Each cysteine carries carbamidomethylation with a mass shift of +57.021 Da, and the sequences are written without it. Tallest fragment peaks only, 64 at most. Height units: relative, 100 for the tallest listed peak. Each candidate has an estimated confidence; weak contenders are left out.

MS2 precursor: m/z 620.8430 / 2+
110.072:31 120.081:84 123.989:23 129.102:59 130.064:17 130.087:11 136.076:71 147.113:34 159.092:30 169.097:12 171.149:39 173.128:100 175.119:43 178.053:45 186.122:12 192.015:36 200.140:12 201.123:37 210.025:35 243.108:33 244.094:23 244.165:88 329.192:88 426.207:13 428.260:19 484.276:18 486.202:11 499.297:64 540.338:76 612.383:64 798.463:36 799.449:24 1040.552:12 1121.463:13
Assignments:
imm. W: 159.092
a2: 173.128
y1: 175.119
b2: 201.123
y3: 329.192
y4: 428.260
y5: 499.297
y6: 612.383
y7: 798.463
y9: 1040.552
Likeliest peptide: TVNQWLAVPGR (99%)
Modifications: none
Calculated mass: 1239.6724 Da
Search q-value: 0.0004

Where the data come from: Proteolysis was carried out with trypsin. Recorded on Orbitrap Fusion. Where isotope peaks gave a fragment's charge, it was converted to its singly charged m/z.